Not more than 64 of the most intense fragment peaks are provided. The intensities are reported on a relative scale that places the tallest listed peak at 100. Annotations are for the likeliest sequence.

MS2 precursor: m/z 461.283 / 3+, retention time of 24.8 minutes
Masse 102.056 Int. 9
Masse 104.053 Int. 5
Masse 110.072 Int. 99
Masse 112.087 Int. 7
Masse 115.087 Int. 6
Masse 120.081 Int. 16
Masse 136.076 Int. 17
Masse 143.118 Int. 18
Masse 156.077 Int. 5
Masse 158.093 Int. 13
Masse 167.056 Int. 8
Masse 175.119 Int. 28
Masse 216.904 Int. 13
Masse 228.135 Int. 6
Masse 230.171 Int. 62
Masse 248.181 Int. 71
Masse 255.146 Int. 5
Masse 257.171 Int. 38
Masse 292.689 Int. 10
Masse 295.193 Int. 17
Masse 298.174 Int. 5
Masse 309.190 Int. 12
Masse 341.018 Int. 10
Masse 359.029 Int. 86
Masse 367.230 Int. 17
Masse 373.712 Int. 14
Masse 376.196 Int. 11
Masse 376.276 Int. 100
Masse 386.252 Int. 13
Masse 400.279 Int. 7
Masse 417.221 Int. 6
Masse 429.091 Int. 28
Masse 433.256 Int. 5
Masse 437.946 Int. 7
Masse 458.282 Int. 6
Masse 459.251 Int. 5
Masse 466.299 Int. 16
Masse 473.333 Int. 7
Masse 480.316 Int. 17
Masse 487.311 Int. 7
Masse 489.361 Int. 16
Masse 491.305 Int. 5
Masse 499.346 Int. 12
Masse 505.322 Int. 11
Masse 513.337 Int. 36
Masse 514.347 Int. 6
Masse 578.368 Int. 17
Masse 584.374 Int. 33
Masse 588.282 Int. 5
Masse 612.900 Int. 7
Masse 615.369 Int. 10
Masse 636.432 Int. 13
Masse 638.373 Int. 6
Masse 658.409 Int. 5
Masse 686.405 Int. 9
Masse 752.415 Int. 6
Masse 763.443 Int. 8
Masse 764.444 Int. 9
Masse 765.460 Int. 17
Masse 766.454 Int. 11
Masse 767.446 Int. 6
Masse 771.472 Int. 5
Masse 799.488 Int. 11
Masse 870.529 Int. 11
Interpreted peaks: 376.276 = y1; 489.361 = y2; 636.432 = y3; 367.230 = b1; 480.316 = b2; 309.190 = b3^2+; 373.712 = b4^2+; 102.056 = immonium E; 110.072 = immonium H; 120.081 = immonium F; 230.171 = intact tag
Top candidate: [TMT6plex]-HIHEFLK[TMT6plex]
Certainty: 99%
Formula: C60[13C]8H106N14[15N]2O14 | Explained intensity: 34% | Bonds covered: 6 of 6 | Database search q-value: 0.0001 | Neutral mass: 1380.827 Da

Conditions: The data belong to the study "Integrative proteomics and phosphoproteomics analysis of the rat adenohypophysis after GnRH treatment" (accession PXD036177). In terms of species, the sample is from Rattus norvegicus. Experimental condition: material: adenohypophysis; multiplexed conditions: negative control and GnRH (gonadorelin) treated. Protease used: trypsin. Spectra were acquired by HCD fragmentation; the instrument was Q Exactive HF.